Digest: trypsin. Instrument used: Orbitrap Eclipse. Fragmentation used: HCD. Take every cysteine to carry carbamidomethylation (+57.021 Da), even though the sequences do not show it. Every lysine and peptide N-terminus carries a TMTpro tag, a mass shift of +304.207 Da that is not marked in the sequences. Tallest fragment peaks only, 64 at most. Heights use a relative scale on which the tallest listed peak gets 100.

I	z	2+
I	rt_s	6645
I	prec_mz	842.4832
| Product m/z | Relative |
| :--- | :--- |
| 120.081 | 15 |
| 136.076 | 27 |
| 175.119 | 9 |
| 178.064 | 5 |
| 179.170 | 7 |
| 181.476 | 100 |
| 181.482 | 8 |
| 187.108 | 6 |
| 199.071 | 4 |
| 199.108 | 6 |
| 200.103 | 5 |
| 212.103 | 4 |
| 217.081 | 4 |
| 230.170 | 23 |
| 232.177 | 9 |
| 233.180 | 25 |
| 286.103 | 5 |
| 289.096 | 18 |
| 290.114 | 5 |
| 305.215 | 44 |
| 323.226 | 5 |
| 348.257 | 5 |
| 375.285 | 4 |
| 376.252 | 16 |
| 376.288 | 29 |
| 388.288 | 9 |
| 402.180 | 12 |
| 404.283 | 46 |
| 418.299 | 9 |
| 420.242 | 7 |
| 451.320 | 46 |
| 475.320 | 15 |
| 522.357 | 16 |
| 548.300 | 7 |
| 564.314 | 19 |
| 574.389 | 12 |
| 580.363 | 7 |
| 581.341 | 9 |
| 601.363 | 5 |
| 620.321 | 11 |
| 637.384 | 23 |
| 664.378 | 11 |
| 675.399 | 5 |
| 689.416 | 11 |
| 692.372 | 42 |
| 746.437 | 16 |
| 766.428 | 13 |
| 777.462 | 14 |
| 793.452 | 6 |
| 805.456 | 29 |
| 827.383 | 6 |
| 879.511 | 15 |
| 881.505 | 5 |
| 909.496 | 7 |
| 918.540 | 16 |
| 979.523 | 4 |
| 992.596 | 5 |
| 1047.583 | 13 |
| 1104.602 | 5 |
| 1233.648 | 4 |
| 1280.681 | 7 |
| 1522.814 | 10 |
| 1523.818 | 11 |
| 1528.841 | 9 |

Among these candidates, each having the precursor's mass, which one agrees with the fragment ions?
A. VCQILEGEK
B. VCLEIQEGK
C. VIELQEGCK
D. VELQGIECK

A
How many b and y ions does each candidate match? 15 for A, 7 for B, 4 for C and 4 for D.

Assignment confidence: 99%
Identified fragments: y1+ 451.320 | b1+ 404.283 | whole tag 305.215 | b3+ 692.372 | a1+ 376.288 | b4+ 805.456 | y3+ 637.384 | b2+ 564.314 | b5+ 918.540 | y5+ 879.511 | a4+ 777.462 | y4+ 766.428 | b6+ 1047.583 | int CQI 402.180 | a3+ 664.378 | y8+ 1280.681 | y2+ 580.363 | y6+ 992.596 | b7+ 1104.602 | b8+ 1233.648